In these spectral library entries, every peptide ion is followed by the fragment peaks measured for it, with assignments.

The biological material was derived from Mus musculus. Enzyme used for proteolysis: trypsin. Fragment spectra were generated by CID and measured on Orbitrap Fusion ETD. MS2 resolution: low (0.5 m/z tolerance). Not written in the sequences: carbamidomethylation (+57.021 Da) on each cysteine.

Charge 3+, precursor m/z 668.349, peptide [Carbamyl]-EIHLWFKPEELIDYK
1042.65(5);
1041.59(10);
1007.61(7) (y8 iso1);
1006.55(13) (y8);
997.72(5) (b7);
946.56(8);
920.72(18);
915.97(5) (y14++);
889.34(5);
888.14(5);
879.55(5);
872.57(8);
871.58(17);
870.77(15);
869.56(11) (b6);
859.75(12) (y13++);
848.52(19);
847.71(100) (b13++);
839.59(5);
838.76(8);
826.62(7);
825.71(8);
801.49(6);
792.18(7);
791.20(15) (y12++);
761.68(6);
748.92(8);
748.21(9);
739.01(5);
736.62(5);
734.69(19) (y11++);
722.51(8) (b5);
705.18(7);
697.49(7);
662.64(5);
660.40(5);
659.65(14);
657.74(11);
656.92(19);
654.30(23);
652.85(7);
651.26(10) (y5);
648.48(11);
647.62(20);
642.54(19);
641.79(34) (y10++);
640.26(8);
639.08(6);
633.89(8);
633.15(5);
611.30(20) (y14+++);
594.53(8);
573.51(16) (y13+++);
568.00(8);
536.31(7) (b4);
532.96(6);
521.48(27);
511.34(7);
504.48(7);
503.72(10) (y8++);
473.95(7);
442.29(6);
423.22(6) (b3);
310.22(34) (y2)
Est. probability: 85%